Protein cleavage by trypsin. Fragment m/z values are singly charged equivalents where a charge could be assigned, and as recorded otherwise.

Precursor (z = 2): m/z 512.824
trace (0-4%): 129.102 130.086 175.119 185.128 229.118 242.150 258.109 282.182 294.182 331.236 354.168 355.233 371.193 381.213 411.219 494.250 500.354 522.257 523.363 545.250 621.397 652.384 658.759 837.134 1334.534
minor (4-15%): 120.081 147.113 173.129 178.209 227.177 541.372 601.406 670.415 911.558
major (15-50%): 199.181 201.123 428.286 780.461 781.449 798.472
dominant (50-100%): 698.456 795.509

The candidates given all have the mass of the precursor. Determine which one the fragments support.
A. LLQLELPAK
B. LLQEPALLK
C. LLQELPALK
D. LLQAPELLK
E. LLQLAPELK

C - LLQELPALK.

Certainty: secure
What each peak is: 129.102: y1-H2O; 130.086: y1-NH3; 147.113: y1; 185.128: int. AL; 199.181: a2; 227.177: b2; 242.150: int. LQ; 258.109: int. QE; 282.182: int. LPA; 331.236: y3; 355.233: b3; 371.193: int. LQE; 428.286: y4; 541.372: y5; 670.415: y6; 780.461: y7-H2O; 781.449: y7-NH3; 798.472: y7; 911.558: y8